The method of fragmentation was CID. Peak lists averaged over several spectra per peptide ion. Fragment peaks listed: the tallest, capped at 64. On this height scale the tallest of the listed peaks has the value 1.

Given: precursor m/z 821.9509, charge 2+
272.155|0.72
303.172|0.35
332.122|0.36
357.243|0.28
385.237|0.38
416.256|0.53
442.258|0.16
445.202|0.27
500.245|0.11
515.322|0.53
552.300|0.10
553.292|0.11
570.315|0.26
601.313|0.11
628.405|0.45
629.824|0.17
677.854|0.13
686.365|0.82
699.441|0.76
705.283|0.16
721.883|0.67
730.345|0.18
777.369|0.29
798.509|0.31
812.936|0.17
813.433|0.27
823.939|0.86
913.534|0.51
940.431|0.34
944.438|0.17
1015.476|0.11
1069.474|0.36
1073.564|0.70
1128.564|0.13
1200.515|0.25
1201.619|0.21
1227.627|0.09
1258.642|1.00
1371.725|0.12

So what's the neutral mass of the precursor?
It is 1641.887 Da, since (m/z − 1.00728) × 2 gives that value.

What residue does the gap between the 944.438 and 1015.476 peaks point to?
The spacing of 71.038 matches alanine (A), whose residue mass is 71.037.

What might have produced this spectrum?
* SLAIGQC[+57.0215]DVALVIGAR (0.99)

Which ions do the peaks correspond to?
272.155: b3 | 303.172: y3 | 357.243: a4 | 385.237: b4 | 416.256: y4 | 442.258: b5 | 515.322: y5 | 553.292: b6-NH3 | 570.315: b6 | 601.313: y11^2 | 628.405: y6 | 629.824: y12^2 | 677.854: y13-NH3^2 | 686.365: y13^2 | 699.441: y7 | 721.883: y14^2 | 730.345: b7 | 798.509: y8 | 812.936: precursor-H2O^2 | 813.433: precursor-NH3^2 | 913.534: y9 | 944.438: b9 | 1015.476: b10 | 1073.564: y10 | 1128.564: b11 | 1201.619: y11 | 1227.627: b12 | 1258.642: y12 | 1371.725: y13

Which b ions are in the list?
b3, b4, b5, b6, b7, b9, b10, b11 and b12.

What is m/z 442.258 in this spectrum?
Assignment for m/z 442.258: b5, i.e. the first 5 residues (SLAIG), charge 1+.

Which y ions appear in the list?
y3, y4, y5, y6, y7, y8, y9, y10, y11, y12, y13 and y14.